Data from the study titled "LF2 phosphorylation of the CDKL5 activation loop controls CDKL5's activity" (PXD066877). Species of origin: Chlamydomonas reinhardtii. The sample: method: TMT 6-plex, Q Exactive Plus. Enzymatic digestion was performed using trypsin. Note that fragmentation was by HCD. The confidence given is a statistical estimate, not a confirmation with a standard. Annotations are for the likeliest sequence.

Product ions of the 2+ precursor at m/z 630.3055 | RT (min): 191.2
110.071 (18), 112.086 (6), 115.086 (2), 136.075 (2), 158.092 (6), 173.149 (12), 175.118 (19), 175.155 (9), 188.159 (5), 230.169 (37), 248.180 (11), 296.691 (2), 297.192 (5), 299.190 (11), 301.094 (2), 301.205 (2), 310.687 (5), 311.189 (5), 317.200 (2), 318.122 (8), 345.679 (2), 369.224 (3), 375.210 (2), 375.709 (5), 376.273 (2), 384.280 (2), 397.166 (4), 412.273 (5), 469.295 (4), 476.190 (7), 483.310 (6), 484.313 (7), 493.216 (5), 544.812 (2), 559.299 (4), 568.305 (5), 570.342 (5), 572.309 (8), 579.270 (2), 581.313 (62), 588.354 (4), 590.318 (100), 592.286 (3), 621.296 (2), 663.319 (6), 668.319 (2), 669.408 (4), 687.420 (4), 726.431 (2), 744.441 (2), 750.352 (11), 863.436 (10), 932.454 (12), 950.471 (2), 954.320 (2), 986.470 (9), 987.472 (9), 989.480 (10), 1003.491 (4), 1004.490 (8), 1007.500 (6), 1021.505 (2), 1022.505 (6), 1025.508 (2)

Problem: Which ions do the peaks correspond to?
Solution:
| m/z | ion |
|---|---|
| 175.118 | y1 |
| 493.216 | y4 |
| 592.286 | y5 |
| 663.319 | y6 |
| 750.352 | y7 |
| 863.436 | y8 |
| 397.166 | b1 |
| 668.319 | b4 |
| 158.092 | y1-NH3 |
| 318.122 | y2-NH3 |
| 476.190 | y4-NH3 |
| 412.273 | b2-H3PO4 |
| 579.270 | b3-H2O |
| 570.342 | b4-H3PO4 |
| 669.408 | b5-H3PO4 |
| 726.431 | b6-H3PO4 |
| 581.313 | prec-H3PO4++ |
| 621.296 | prec-H2O++ |
| 112.086 | imm. R-NH3 |
| 230.169 | tag ion |

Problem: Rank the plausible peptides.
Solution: [TMT6plex]-S[Phospho]LSAVGTC[Carbamidomethyl]R (prob. 99%)

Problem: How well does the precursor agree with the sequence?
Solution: Calculated m/z: 630.3045; error: +1.6 ppm.

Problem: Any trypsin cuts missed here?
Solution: No, none.

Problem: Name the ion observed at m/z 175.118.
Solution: Peak at m/z 175.118, assigned y1: the last residue (R), charge 1+.